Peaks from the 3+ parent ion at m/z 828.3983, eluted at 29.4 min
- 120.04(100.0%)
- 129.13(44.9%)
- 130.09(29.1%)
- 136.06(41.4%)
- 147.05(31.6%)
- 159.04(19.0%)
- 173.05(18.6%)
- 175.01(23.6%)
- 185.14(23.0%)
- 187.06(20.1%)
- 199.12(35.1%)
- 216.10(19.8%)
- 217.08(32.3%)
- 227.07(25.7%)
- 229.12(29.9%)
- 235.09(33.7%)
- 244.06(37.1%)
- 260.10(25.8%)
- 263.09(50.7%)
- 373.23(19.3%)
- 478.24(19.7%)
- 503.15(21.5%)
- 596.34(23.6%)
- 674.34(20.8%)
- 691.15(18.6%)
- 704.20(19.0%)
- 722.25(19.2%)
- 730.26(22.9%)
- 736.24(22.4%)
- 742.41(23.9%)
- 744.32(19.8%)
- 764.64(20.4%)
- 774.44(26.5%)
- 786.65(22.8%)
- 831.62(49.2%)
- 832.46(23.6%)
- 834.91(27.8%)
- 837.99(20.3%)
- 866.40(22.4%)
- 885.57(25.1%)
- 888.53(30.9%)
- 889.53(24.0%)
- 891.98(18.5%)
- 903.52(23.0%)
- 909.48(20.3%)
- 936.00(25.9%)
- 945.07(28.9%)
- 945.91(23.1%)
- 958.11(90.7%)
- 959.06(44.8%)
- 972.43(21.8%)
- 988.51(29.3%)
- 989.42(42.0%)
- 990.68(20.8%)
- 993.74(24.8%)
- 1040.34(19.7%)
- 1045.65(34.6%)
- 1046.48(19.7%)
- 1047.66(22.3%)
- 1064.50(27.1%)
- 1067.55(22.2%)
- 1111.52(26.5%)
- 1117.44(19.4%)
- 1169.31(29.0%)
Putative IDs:
* FDMNSNIDQAETEIMNKEILK	secure, 99%
Modifications: none | Molecular formula: C105H171N27O38S2 | Theoretical neutral mass: 2482.1720 Da | From protein: Uncharacterized protein, isoform D (Dmel\CG31974, M9PDQ9) | Organism: Drosophila melanogaster | Observed mass: 2482.173 Da
Peak labels:
- 120.04(100.0%) imm(F)
- 129.13(44.9%) y1-H2O+
- 130.09(29.1%) unassigned
- 136.06(41.4%) unassigned
- 147.05(31.6%) y1+
- 159.04(19.0%) unassigned
- 173.05(18.6%) unassigned
- 175.01(23.6%) unassigned
- 185.14(23.0%) unassigned
- 187.06(20.1%) y3++
- 199.12(35.1%) unassigned
- 216.10(19.8%) unassigned
- 217.08(32.3%) unassigned
- 227.07(25.7%) unassigned
- 229.12(29.9%) unassigned
- 235.09(33.7%) a2+
- 244.06(37.1%) unassigned
- 260.10(25.8%) y2+
- 263.09(50.7%) b2+
- 373.23(19.3%) y3+
- 478.24(19.7%) unassigned
- 503.15(21.5%) unassigned
- 596.34(23.6%) unassigned
- 674.34(20.8%) y11++
- 691.15(18.6%) b6-H2O+
- 704.20(19.0%) unassigned
- 722.25(19.2%) unassigned
- 730.26(22.9%) unassigned
- 736.24(22.4%) unassigned
- 742.41(23.9%) unassigned
- 744.32(19.8%) y6+
- 764.64(20.4%) unassigned
- 774.44(26.5%) unassigned
- 786.65(22.8%) unassigned
- 831.62(49.2%) y14++
- 832.46(23.6%) unassigned
- 834.91(27.8%) unassigned
- 837.99(20.3%) unassigned
- 866.40(22.4%) unassigned
- 885.57(25.1%) unassigned
- 888.53(30.9%) unassigned
- 889.53(24.0%) unassigned
- 891.98(18.5%) unassigned
- 903.52(23.0%) unassigned
- 909.48(20.3%) unassigned
- 936.00(25.9%) unassigned
- 945.07(28.9%) y16++
- 945.91(23.1%) unassigned
- 958.11(90.7%) unassigned
- 959.06(44.8%) unassigned
- 972.43(21.8%) unassigned
- 988.51(29.3%) y8+ or y17++
- 989.42(42.0%) unassigned
- 990.68(20.8%) unassigned
- 993.74(24.8%) unassigned
- 1040.34(19.7%) unassigned
- 1045.65(34.6%) y18++
- 1046.48(19.7%) unassigned
- 1047.66(22.3%) unassigned
- 1064.50(27.1%) unassigned
- 1067.55(22.2%) unassigned
- 1111.52(26.5%) y19++
- 1117.44(19.4%) y9+
- 1169.31(29.0%) unassigned

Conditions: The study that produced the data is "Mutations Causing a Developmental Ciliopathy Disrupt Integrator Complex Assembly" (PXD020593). Species in the dataset: Drosophila melanogaster and Homo sapiens. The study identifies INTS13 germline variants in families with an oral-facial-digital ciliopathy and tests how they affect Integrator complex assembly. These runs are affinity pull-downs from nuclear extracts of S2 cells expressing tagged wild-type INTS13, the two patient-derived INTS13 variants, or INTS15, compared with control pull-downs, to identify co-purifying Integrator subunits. The sample: strain: S2. The proteins were cleaved with trypsin. The data come from Orbitrap Fusion. Fragments were measured at unit resolution, so match them within 0.5 m/z.